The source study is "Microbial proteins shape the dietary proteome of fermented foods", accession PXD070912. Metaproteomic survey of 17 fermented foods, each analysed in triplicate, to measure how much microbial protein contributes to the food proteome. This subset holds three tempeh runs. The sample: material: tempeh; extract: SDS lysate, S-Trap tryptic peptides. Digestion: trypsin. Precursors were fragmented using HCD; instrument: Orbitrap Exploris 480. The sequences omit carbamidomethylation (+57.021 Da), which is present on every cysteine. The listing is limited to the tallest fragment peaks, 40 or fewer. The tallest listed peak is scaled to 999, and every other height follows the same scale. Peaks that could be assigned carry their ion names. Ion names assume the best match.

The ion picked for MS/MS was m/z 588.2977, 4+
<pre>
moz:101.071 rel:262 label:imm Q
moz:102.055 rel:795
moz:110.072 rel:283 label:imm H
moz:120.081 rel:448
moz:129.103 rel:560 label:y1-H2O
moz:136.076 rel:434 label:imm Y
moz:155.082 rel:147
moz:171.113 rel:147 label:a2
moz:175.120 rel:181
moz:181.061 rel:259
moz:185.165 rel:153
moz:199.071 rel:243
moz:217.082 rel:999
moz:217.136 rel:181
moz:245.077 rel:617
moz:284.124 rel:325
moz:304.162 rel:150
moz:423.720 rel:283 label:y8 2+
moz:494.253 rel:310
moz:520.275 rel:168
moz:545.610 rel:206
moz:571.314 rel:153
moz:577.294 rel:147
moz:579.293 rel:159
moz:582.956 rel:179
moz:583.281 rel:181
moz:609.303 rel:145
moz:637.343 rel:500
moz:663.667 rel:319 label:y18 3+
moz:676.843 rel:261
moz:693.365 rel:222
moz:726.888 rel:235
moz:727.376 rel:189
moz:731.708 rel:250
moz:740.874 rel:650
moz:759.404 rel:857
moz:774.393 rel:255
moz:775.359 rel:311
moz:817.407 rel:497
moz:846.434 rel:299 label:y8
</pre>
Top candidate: TPYPSTNIHDQHLPQQSSATK
Match probability: 60%